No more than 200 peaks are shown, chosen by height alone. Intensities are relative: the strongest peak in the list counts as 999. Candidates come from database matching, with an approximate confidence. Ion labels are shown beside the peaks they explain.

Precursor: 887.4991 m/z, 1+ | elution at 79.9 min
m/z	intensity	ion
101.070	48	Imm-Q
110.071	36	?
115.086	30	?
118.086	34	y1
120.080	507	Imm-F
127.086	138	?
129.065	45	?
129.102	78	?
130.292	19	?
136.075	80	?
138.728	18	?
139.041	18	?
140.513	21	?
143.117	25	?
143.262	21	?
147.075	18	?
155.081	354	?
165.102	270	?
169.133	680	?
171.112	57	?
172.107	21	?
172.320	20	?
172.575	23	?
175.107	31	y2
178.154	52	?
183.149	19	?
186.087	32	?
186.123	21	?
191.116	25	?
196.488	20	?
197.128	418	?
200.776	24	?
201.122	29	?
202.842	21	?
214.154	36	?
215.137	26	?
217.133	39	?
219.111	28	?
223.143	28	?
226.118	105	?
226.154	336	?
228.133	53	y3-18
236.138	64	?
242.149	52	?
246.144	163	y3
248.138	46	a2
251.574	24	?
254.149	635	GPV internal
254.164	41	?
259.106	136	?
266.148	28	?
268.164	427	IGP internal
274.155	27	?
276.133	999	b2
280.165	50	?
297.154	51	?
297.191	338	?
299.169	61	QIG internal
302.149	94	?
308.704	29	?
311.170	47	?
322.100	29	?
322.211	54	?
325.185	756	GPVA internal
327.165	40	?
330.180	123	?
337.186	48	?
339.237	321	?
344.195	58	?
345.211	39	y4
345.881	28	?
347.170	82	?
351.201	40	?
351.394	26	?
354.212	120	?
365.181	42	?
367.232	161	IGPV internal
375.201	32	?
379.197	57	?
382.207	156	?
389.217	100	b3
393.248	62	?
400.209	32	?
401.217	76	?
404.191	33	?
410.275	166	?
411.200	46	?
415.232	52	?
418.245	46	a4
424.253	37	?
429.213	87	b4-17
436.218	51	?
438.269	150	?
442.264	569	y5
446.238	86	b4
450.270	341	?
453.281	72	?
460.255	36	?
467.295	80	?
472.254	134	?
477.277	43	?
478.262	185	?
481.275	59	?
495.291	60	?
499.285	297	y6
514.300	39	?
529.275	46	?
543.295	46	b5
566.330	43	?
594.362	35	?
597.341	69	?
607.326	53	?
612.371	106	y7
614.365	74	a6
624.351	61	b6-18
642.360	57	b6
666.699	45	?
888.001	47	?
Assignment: FQIGPVAGV 99%
Modifications: none
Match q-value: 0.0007
From protein: Adhesion G protein-coupled receptor E1 (ADGRE1, Q14246)
Protein positions: 816-824
Precursor neutral mass: 886.492 Da

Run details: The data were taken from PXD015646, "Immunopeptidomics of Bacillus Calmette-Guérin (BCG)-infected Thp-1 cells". The sample: organism: Homo sapiens infected with Mycobacterium bovis BCG; strain: THP-1; material: macrophage-like cells (PMA-differentiated); treatment: infection with BCG-GFP; extract: HLA class I-bound peptides (W6/32 immunoprecipitation); fraction: pooled even HPLC fractions. Protease digestion: not performed. MS instrument: Orbitrap Fusion Lumos.